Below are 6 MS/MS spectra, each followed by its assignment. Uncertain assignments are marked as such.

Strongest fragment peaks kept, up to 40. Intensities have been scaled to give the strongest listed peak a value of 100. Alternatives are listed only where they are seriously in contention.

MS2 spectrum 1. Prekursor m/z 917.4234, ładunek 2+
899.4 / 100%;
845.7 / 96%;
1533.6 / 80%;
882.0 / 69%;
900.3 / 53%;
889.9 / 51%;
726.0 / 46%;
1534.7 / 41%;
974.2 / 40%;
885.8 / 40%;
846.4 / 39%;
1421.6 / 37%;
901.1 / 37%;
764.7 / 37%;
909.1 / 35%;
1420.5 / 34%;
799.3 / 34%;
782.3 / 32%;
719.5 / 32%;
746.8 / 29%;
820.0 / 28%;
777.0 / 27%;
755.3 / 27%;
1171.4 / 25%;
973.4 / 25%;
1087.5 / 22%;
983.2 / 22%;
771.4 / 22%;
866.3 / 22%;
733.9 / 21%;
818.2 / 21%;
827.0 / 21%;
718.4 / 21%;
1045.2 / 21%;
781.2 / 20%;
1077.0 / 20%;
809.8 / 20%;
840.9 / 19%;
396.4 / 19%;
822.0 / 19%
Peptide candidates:
1) HYLSYTSGGLGAYSDSR (90%)
Annotation:
| m/z | ion |
|---|---|
| 1533.6 | y15 |
| 1534.7 | y15 M+1 |
| 1421.6 | y14 M+1 |
| 1420.5 | y14 |
| 755.3 | y7 |

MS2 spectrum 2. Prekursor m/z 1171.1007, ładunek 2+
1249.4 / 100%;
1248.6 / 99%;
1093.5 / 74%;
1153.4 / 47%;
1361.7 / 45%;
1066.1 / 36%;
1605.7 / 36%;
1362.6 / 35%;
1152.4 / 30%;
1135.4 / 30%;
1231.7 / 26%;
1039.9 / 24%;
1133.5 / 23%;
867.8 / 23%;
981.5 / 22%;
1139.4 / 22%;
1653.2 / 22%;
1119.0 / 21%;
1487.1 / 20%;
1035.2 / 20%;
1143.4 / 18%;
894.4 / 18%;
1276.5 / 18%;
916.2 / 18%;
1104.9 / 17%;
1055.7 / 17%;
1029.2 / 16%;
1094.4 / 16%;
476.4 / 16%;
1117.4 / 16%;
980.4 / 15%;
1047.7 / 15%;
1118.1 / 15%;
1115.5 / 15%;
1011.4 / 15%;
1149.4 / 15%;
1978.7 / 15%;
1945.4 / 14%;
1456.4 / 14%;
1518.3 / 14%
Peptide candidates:
1) LAM[+15.9949]QEFMILPIGASSFTEALR (75%)
2) LAMQEFM[+15.9949]ILPIGASSFTEALR (10%)
Same sequence; the site is what is uncertain.
Annotation (best match):
| m/z | ion |
|---|---|
| 1248.6 | y12 |
| 1093.5 | b9 |
| 1361.7 | y13 |
| 1605.7 | y15 or b15 |
| 1362.6 | y13 M+1 |
| 1231.7 | y12-NH3 |
| 1133.5 | y11-H2O |
| 981.5 | y9 |
| 1094.4 | b9 M+1 |
| 980.4 | b8 |

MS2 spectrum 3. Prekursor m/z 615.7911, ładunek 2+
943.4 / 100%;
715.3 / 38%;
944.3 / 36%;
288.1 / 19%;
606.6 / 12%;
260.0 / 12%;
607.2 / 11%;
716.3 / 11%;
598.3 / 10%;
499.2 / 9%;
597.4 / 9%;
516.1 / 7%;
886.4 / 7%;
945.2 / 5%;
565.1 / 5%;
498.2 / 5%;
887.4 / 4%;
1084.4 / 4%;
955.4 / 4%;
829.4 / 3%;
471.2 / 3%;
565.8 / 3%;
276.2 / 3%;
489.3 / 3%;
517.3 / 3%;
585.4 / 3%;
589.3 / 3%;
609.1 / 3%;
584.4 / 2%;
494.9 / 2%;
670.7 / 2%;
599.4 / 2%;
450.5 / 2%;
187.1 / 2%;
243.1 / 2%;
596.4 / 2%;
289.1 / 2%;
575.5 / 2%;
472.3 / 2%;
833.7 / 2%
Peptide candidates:
1) TWGGNPENVEK (99%)
Annotation:
| m/z | ion |
|---|---|
| 943.4 | y9 |
| 715.3 | y6 |
| 944.3 | y9 M+1 |
| 288.1 | b2 |
| 606.6 | precursor-H2O++ |
| 260.0 | a2 |
| 716.3 | y6 M+1 |
| 499.2 | b5-NH3 |
| 516.1 | b5 |
| 886.4 | y8 |
| 498.2 | b5-H2O |
| 887.4 | y8 M+1 |
| 1084.4 | b10 |
| 955.4 | b9 |
| 829.4 | y7 |
| 471.2 | y4-H2O |
| 276.2 | y2 |
| 489.3 | y4 |
| 517.3 | b5 M+1 |

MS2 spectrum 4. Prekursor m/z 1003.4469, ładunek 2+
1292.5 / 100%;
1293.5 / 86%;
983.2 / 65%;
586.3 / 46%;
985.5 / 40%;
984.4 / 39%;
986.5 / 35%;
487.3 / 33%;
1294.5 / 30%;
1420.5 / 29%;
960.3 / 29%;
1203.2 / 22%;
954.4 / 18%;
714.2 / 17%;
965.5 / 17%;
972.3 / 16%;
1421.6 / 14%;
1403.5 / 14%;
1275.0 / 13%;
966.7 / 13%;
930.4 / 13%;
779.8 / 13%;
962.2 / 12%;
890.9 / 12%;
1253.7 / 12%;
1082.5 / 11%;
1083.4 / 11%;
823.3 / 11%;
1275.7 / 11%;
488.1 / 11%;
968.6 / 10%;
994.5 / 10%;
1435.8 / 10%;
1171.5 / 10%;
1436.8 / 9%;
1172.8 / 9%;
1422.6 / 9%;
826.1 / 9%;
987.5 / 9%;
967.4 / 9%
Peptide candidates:
1) [+42.0106]-ADEEVQPLVC[+57.0215]DNGSGM[+15.9949]VK (90%)
Annotation:
| m/z | ion |
|---|---|
| 1292.5 | y12 |
| 1293.5 | y12 M+1 |
| 983.2 | y9 |
| 586.3 | b5 |
| 984.4 | y9 M+1 |
| 487.3 | b4 |
| 1420.5 | y13 |
| 714.2 | b6 |
| 1421.6 | y13 M+1 |
| 1403.5 | y13-NH3 |
| 1082.5 | y10 |
| 823.3 | y8 |
| 488.1 | b4 M+1 |
| 994.5 | precursor-H2O++ |

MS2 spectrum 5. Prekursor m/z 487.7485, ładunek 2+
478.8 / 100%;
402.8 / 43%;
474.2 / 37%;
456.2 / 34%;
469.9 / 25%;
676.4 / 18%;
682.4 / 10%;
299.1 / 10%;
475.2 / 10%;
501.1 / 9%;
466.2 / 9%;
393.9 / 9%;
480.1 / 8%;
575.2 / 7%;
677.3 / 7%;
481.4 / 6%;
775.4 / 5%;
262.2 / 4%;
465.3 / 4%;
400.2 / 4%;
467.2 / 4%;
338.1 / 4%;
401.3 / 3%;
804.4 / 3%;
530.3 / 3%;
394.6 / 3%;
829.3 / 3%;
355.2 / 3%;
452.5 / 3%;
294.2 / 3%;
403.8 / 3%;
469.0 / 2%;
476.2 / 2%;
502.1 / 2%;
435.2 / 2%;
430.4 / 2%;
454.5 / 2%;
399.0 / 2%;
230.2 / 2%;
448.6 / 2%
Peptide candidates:
1) GIQTTPDSR (98%)
Annotation:
| m/z | ion |
|---|---|
| 478.8 | precursor-H2O++ |
| 402.8 | y7++ |
| 474.2 | y4 |
| 456.2 | y4-H2O |
| 676.4 | y6 |
| 299.1 | b3 |
| 475.2 | y4 M+1 |
| 501.1 | b5 |
| 393.9 | y7-H2O++ |
| 575.2 | y5 |
| 677.3 | y6 M+1 |
| 262.2 | y2 |
| 400.2 | b4 |
| 804.4 | y7 |
| 502.1 | b5 M+1 |

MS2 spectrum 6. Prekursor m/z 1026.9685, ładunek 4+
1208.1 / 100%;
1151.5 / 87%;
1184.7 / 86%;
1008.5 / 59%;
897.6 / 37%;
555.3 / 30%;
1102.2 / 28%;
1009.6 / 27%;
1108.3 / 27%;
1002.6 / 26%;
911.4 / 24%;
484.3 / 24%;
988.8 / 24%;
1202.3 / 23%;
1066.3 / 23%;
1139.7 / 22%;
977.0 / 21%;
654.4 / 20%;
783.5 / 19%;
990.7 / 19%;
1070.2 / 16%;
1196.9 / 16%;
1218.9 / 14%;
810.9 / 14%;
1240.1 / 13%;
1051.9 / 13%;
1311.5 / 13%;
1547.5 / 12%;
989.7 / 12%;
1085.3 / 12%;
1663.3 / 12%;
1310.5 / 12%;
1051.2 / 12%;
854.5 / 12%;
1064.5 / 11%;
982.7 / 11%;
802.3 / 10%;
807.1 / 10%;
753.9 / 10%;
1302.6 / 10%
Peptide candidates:
1) [+42.0106]-ADKEDREPLEHAANEEGENTNAGAEEEDTGAEVAPIVR (90%)
Annotation:
| m/z | ion |
|---|---|
| 1208.1 | b34+++ |
| 1151.5 | b32+++ |
| 555.3 | y5 |
| 1108.3 | b31+++ |
| 911.4 | y9 |
| 484.3 | y4 |
| 1139.7 | b20++ |
| 654.4 | y6 |
| 783.5 | y7 |
| 1196.9 | b21++ |
| 1240.1 | b35+++ |
| 1547.5 | b28++ |
| 854.5 | y8 |

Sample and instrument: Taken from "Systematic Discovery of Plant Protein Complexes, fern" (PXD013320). Source species: Ceratopteris richardii. The enzyme used for digestion was trypsin. Instrument of acquisition: Orbitrap Fusion. Fragments were measured at unit resolution, so match them within 0.5 m/z.